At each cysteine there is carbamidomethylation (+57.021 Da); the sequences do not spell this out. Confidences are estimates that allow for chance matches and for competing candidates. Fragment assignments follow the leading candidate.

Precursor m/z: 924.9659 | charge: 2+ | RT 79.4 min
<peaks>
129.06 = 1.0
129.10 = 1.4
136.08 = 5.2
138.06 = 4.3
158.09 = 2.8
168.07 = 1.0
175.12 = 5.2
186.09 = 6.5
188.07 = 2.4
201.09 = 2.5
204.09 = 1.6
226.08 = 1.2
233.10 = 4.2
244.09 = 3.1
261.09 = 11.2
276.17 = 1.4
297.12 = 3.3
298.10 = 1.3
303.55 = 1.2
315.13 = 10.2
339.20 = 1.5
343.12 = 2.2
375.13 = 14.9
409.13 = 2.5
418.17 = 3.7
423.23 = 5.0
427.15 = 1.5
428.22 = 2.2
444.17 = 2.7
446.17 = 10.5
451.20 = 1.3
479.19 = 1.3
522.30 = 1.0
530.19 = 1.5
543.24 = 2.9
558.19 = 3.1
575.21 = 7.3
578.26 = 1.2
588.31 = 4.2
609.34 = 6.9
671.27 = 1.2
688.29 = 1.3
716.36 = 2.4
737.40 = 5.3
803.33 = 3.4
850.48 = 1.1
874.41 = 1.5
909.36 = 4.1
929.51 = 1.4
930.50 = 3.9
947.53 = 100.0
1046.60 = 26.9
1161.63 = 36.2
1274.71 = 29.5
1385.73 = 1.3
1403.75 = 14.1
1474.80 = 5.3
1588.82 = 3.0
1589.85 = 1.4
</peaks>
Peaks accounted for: 175.12 (y1) | 276.17 (y2) | 423.23 (y3) | 522.30 (y4) | 609.34 (y5) | 737.40 (y6) | 850.48 (y7) | 947.53 (y8) | 1046.60 (y9) | 1161.63 (y10) | 1274.71 (y11) | 1403.75 (y12) | 1474.80 (y13) | 1588.82 (y14) | 261.09 (b2) | 375.13 (b3) | 446.17 (b4) | 575.21 (b5) | 803.33 (b7) | 158.09 (y1-NH3) | 930.50 (y8-NH3) | 1385.73 (y12-H2O) | 558.19 (b5-NH3) | 671.27 (b6-NH3) | 233.10 (a2) | 418.17 (a4) | 186.09 (int(NA)) | 201.09 (int(AE)) | 226.08 (int(EN-H2O)) | 244.09 (int(EN)) | 297.12 (int(ENA-H2O)) | 315.13 (int(ENA)) | 339.20 (int(PIQ)) | 428.22 (int(NAEL)) | 444.17 (int(ENAE))
Likeliest peptide: MENAELDVPIQSVFTR
ID confidence: confident
Precursor error: +4.6 ppm | Source protein: Thrombospondin-1 (THBS1, P07996) | Residues: 174-189 | Organism: Homo sapiens | Neutral mass: 1847.917 Da

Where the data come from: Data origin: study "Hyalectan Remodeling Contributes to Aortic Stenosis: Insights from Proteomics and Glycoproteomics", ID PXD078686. Organism(s): Homo sapiens. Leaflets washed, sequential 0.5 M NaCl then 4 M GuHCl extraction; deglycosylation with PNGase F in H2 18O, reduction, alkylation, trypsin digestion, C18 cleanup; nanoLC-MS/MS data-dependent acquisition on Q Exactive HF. Conditions of this sample: material: aortic valve leaflet; extract: 4 M guanidine hydrochloride extract (core matrisome), deglycosylated. Cleaved with trypsin. MS2 spectra: HCD, acquired on Q Exactive HF.